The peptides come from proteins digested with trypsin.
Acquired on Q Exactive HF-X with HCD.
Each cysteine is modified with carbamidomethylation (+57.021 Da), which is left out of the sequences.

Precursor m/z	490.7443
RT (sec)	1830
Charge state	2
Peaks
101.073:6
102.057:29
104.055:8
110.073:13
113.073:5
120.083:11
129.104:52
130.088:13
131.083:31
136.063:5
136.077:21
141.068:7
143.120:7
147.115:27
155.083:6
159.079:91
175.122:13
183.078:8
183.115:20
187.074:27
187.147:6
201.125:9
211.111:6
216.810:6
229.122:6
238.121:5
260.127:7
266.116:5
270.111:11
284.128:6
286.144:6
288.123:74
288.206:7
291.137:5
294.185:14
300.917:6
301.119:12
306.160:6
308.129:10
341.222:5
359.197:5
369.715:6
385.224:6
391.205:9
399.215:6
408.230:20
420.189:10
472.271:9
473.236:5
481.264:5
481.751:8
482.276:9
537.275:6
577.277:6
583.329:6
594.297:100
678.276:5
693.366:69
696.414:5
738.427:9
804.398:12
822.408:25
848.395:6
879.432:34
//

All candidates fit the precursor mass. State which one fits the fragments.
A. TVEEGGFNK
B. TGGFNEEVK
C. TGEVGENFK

TGEVGENFK (C). A count of matched b and y ions gives 4 for A, 4 for B and 10 for C.

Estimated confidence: 0.99
Assigned peaks: 102.057 = imm E, 120.083 = imm F, 129.104 = y1-H2O, 130.088 = y1-NH3, 131.083 = a2, 141.068 = b2-H2O, 147.115 = y1, 159.079 = b2, 187.074 = int(GE), 201.125 = int(EV-CO), 211.111 = int(EV-H2O), 229.122 = int(EV), 260.127 = a3, 270.111 = b3-H2O, 286.144 = int(GEV), 288.123 = b3, 294.185 = y2, 301.119 = int(GEN), 391.205 = y3-NH3, 408.230 = y3, 537.275 = y4, 594.297 = y5, 693.366 = y6, 804.398 = y7-H2O, 822.408 = y7, 879.432 = y8